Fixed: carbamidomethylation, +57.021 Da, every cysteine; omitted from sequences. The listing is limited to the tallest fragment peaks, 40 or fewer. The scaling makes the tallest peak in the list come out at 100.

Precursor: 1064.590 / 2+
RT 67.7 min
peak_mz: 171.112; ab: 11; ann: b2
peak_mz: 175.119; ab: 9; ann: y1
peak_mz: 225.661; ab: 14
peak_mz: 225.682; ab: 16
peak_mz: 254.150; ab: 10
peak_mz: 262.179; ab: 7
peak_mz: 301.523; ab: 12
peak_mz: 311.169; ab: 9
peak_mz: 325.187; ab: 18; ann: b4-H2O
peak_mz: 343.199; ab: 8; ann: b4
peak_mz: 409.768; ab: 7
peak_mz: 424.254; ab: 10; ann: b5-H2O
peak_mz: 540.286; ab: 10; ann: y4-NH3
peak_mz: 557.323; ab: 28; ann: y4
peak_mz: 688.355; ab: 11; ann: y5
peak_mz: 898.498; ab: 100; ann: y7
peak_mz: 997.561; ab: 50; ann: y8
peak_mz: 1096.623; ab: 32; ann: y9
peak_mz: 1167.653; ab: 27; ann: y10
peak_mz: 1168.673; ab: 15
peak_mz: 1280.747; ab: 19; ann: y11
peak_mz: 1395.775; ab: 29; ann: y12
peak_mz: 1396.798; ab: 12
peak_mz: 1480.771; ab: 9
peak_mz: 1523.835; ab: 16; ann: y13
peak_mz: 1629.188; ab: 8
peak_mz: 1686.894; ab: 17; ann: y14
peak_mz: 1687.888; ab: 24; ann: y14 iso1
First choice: GIATVYQDLAVVPLMPVWR (99%)
Modifications: none
Explained intensity: 78%
Backbone bonds with an ion: 13 of 18
Protein's organism: Streptomyces peucetius
Precursor neutral mass: 2127.165 Da
Order not shown by the fragments: G1-I2, A3-T4, P13-L14, P16-W18

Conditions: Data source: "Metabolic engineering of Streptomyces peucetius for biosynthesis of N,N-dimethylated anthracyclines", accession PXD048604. Sample origin: Streptomyces peucetius subsp. caesius. The sample was digested using trypsin. MS/MS on Q Exactive HF, fragmentation by HCD.